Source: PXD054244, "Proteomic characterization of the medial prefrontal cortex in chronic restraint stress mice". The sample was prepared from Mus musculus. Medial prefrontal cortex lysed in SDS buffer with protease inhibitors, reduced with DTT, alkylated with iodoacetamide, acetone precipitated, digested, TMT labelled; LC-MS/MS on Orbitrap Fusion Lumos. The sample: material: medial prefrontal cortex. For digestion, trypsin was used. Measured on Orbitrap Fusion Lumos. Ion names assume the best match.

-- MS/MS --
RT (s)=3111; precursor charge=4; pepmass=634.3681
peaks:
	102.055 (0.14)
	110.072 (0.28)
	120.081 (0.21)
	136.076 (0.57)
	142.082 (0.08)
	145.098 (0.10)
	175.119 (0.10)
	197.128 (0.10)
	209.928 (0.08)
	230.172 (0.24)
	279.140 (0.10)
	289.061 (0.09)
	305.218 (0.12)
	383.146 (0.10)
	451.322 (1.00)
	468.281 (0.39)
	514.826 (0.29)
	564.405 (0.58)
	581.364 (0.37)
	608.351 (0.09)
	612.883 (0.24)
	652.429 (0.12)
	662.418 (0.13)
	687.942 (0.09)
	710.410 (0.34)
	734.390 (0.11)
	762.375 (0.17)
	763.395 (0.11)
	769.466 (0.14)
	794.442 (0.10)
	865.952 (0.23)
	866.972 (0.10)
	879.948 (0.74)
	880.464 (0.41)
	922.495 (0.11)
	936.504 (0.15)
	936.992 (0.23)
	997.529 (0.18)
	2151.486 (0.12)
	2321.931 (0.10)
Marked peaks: 102.055 imm(E), 136.076 imm(Y), 305.218 cleaved tag, 451.322 y(1), 468.281 b(1), 564.405 y(2), 581.364 b(2), 652.429 y(8)^2+, 687.942 y(9)^2+, 710.410 b(3), 769.466 y(10)^2+, 879.948 b(12)^2+, 936.504 b(13)^2+, 997.529 b(6)
Peptide: (tmtpro)-YLETADYAIREEIVLK(tmtpro), 99%
Formula: C104[13C]14H190N22[15N]4O34 | Theoretical neutral mass: 2533.4289 Da | Precursor error: +5.7 ppm | Share of listed intensity explained: 55% | Protein match: AP-2 complex subunit alpha-1 (Ap2a1, P17426) | Protein's organism: Mus musculus